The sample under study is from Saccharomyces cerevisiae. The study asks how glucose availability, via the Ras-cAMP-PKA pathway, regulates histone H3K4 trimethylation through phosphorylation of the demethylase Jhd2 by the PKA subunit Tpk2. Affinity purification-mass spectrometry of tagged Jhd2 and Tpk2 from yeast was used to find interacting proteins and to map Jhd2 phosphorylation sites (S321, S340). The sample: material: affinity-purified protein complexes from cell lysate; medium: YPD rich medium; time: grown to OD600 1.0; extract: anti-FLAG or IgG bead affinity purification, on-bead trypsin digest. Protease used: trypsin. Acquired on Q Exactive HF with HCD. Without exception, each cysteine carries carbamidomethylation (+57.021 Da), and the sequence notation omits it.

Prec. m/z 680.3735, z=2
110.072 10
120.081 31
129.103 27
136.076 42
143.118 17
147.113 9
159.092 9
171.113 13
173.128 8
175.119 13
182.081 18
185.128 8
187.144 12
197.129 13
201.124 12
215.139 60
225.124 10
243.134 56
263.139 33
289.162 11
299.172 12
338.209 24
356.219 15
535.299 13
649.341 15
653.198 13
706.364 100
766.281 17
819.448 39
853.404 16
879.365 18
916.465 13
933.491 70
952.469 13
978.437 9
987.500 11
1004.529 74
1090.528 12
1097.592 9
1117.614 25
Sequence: ELLANLGNFVNR - 99%
Error: +1.3 ppm | Explained intensity: 68% | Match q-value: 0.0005 | Protein match: Methionine--tRNA ligase, cytoplasmic (MES1, P00958) | Residues: 577-588 | Measured neutral mass: 1358.732 Da | Peptide ends: one end was not made by the enzyme
Identified fragments:
175.119 → y1
289.162 → y2
535.299 → y4
649.341 → y5
706.364 → y6
819.448 → y7
933.491 → y8
1004.529 → y9
1117.614 → y10
243.134 → b2
356.219 → b3
916.465 → y8-NH3
987.500 → y9-NH3
225.124 → b2-H2O
338.209 → b3-H2O
215.139 → a2
143.118 → int(LG-CO)
171.113 → int(LG)
185.128 → int(LA)
299.172 → int(LAN)
120.081 → F immonium